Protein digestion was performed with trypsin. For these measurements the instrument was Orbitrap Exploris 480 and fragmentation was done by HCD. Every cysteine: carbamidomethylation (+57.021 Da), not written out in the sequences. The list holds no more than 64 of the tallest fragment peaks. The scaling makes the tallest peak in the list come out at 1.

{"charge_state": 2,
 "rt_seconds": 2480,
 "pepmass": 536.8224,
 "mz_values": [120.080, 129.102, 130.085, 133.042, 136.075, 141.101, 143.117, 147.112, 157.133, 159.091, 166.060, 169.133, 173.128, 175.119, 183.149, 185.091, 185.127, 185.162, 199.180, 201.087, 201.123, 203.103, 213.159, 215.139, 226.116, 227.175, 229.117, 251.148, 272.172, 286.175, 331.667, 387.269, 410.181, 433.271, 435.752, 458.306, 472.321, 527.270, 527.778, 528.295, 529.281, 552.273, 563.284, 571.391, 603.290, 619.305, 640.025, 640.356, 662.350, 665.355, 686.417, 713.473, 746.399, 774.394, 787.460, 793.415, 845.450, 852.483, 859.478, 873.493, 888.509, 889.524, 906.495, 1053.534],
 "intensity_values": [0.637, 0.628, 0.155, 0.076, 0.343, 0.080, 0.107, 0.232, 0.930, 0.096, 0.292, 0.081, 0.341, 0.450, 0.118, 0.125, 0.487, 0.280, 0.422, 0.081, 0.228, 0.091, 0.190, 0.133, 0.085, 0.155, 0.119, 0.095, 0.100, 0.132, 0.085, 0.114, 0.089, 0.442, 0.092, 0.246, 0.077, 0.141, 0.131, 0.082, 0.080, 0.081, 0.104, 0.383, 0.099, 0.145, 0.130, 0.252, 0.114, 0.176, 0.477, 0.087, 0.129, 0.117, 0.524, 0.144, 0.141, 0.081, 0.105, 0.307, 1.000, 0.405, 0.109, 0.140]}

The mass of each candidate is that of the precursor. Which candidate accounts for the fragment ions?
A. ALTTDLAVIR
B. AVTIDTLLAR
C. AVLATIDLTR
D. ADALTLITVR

A - ALTTDLAVIR. Number of matched b and y ions: 9 for A, 2 for B, 1 for C and 1 for D.

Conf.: 99%
Peak assignments: a2 = 157.133, y1 = 175.119, b2 = 185.127, b3 = 286.175, y3 = 387.269, y8-H2O^2 = 435.752, y4 = 458.306, y5 = 571.391, y6 = 686.417, y7 = 787.460, y8 = 888.509